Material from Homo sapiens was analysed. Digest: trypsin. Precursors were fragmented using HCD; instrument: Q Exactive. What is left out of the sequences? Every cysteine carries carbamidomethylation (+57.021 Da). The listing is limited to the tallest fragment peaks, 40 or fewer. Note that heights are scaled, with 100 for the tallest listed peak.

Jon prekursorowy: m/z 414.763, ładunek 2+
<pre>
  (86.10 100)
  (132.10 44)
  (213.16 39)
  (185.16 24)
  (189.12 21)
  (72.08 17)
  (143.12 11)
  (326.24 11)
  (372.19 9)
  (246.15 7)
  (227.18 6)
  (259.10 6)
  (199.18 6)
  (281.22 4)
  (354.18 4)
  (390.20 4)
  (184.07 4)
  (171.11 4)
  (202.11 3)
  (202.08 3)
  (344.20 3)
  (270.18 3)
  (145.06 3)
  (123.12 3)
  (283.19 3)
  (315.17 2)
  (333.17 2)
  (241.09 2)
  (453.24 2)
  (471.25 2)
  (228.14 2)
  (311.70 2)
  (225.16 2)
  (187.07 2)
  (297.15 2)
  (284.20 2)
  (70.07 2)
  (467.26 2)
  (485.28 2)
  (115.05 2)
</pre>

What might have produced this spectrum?
#1 VLILGSGGL - very strong

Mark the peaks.
72.08 (immonium V), 86.10 (immonium L/I), 115.05 (internal-GG), 132.10 (y1), 145.06 (internal-GS), 171.11 (y2-H2O), 184.07 (internal-GSG-H2O), 185.16 (a2), 189.12 (y2), 199.18 (internal-LI-CO), 202.08 (internal-GSG), 213.16 (b2), 227.18 (internal-LI), 228.14 (y3-H2O), 246.15 (y3), 259.10 (internal-GSGG), 284.20 (internal-ILG), 315.17 (y4-H2O), 326.24 (b3), 333.17 (y4), 372.19 (y5-H2O), 390.20 (y5), 485.28 (y6-H2O)

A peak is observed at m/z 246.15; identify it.
That's y3 at m/z 246.15, in other words the last 3 residues (GGL), charge 1+.